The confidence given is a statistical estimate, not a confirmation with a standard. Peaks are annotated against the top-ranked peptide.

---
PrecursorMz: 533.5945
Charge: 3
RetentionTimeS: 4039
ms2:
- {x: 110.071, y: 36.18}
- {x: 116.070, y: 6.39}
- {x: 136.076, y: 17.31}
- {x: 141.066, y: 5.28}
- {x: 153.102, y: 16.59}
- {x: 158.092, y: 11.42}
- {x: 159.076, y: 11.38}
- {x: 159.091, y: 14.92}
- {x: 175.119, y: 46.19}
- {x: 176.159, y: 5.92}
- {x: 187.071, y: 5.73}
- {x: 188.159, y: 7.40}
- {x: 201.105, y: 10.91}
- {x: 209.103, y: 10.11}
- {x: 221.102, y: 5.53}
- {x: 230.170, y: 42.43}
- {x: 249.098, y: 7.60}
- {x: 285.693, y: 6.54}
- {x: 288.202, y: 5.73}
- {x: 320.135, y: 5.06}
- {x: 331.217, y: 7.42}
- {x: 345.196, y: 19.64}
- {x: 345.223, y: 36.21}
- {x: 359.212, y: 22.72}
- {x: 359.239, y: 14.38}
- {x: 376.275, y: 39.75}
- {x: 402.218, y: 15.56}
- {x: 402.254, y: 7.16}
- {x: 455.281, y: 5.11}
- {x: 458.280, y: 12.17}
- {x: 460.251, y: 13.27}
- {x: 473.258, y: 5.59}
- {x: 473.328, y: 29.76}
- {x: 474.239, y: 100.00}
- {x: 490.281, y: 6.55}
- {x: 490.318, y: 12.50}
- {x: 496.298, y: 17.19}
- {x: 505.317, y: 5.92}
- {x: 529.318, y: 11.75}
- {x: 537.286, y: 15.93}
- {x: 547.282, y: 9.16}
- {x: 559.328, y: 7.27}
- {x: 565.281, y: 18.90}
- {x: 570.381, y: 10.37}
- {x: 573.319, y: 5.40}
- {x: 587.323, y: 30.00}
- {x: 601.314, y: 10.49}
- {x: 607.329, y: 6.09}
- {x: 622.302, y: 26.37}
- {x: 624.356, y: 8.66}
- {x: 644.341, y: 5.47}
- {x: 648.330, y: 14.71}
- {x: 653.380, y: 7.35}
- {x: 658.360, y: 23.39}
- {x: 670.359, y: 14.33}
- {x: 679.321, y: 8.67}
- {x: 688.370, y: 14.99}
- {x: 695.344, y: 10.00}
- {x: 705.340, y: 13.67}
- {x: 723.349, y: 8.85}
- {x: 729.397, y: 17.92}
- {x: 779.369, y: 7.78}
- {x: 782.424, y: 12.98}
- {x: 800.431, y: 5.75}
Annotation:
m/z 136.076: imm(Y)
m/z 158.092: y1-17
m/z 175.119: y1
m/z 230.170: whole tag
m/z 345.196: b1
m/z 345.223: y3
m/z 402.218: b2
m/z 460.251: y4
m/z 537.286: a3
m/z 547.282: y5
m/z 565.281: b3
m/z 622.302: b4
m/z 648.330: y6
m/z 705.340: b5-18
m/z 723.349: b5
m/z 779.369: y7
Potential peptides:
1. (+229.16)-N(+0.98)GYGTPMTSN(+0.98)AVR | 99%
Calculated mass: 1597.7609 Da
Precursor error: +0.5 ppm
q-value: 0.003
Neutral mass: 1597.762 Da

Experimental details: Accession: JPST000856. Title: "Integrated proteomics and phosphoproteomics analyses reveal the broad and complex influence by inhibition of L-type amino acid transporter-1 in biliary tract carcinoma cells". Source organism: Homo sapiens. Sample conditions: strain: KKU-213; material: biliary tract cancer cells; extract: whole proteome. Peptides were produced with trypsin as the protease. Acquired on Q Exactive.